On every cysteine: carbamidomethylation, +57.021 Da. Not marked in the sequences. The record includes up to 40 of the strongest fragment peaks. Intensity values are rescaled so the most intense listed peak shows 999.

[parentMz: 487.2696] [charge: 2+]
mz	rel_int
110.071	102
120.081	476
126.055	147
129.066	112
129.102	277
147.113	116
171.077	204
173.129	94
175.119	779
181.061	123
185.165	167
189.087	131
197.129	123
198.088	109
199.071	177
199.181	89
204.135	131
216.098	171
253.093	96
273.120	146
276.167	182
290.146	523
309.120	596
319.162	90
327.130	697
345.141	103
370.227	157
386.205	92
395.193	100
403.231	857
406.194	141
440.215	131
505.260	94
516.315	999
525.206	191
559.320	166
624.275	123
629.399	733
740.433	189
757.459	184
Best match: ESQLLLN(deam)R
ID confidence: 0.99
Modifications: deamidation on N7 | Formula: C41H72N12O15 | Calculated mass: 972.5240 Da | Precursor mass error: +0.7 ppm | Intensity explained: 60% | Bond coverage: 6 of 7 | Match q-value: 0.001 | Source protein: Laminin subunit alpha-3 (LAMA3, Q16787) | Species: Homo sapiens | Observed mass: 972.525 Da
Peak identities:
y1 +R: 175.119
y2 +N(deam): 290.146
y3 +L: 403.231
y4 +L: 516.315
y5 +L: 629.399
y6 +Q: 757.459
b3 +ESQ: 345.141
y2-NH3: 273.120
y3-NH3: 386.205
y6-NH3: 740.433
b2-H2O: 199.071
b3-H2O: 327.130
b4-H2O: 440.215
a2: 189.087
SQ-H2O internal: 198.088
SQ internal: 216.098

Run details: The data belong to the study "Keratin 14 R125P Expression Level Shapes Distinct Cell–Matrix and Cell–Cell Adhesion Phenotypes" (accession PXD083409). Species of origin: Homo sapiens. The study asks how the expression level of the dominant keratin 14 R125P mutation, which causes epidermolysis bullosa simplex, reshapes the adhesome and matrisome. Integrin adhesion complexes were isolated from isogenic human keratinocyte lines expressing defined ratios of wild-type and mutant K14 and quantified by label-free spectral-count proteomics. The sample was digested using trypsin. MS instrument: Q Exactive HF.